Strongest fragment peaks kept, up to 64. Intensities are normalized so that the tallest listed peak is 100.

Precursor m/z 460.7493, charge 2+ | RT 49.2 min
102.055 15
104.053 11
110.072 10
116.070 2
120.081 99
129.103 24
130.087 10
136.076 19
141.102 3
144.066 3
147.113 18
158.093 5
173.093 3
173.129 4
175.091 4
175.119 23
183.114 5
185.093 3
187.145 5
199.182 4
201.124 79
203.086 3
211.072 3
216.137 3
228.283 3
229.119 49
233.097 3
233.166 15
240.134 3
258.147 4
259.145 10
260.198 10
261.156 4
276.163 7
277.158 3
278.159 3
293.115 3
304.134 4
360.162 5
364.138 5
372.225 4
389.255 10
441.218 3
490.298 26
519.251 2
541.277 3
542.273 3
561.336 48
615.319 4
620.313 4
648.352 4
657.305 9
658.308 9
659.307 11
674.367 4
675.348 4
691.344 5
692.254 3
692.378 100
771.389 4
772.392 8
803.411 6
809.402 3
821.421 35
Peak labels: 102.055 [Imm-E]; 104.053 [Imm-M]; 158.093 [y1-NH3]; 173.093 [int AT]; 175.091 [int MA-CO]; 175.119 [y1]; 201.124 [a2]; 203.086 [int MA]; 229.119 [b2]; 304.134 [int MAT]; 360.162 [b3]; 372.225 [y3-NH3]; 389.255 [y3]; 490.298 [y4]; 561.336 [y5]; 674.367 [y6-H2O]; 675.348 [y6-NH3]; 692.378 [y6]; 803.411 [y7-H2O]; 821.421 [y7]
Putative peptide: VEMATLTR (0.99)
Mods: none
Elemental formula: C38H69N11O13S
Calculated monoisotopic mass: 919.4797 Da
Precursor error: +4.7 ppm
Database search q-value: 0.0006
Residues whose order the peaks leave open: L6-T7

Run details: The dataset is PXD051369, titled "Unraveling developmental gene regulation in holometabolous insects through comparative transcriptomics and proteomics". Organism of origin: Bombyx mori. Sample conditions: material: whole animal; time: pupa, day 3 post-pupation; stage: pupa. Cleavage enzyme: trypsin. The measurements used Orbitrap Exploris 480 as the mass spectrometer and HCD for fragmentation.